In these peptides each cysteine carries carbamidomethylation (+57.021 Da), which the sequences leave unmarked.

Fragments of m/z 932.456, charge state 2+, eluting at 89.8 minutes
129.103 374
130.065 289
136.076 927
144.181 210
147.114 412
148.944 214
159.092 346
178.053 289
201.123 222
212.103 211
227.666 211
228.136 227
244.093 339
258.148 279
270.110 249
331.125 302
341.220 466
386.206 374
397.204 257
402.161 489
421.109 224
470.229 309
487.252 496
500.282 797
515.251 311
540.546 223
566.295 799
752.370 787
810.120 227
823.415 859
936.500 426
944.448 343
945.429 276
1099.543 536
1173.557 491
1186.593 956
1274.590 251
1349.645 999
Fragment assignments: y1 at 147.114, y4 at 566.295, y5 at 752.370, y6 at 823.415, y7 at 936.500, y8 at 1099.543, y9 at 1186.593, y10 at 1349.645, b4 at 402.161, b5 at 515.251, y1-H2O at 129.103, y2-NH3 at 258.148, y3-NH3 at 386.206, b3-H2O at 270.110, a5 at 487.252, NI internal at 228.136, EN internal at 244.093, SEN internal at 331.125, immonium Y at 136.076, immonium W at 159.092
Sequence: ASENIYSYLAWYQQK (confidence 99%)
Mods: none
Elemental formula: C87H122N20O26
Calculated mass: 1862.8839 Da
Matched intensity: 66%
Backbone bonds with an ion: 9 of 14
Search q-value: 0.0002
Order taken from the database: A1-N4, Y12-Q14

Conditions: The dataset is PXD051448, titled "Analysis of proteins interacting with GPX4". Biological source: Homo sapiens. Conditions of this sample: strain: A375; material: cell lysate; genotype: empty vector; extract: anti-Flag immunoprecipitation. Proteolysis: trypsin. Tandem mass spectra were obtained on LTQ Orbitrap by means of HCD fragmentation.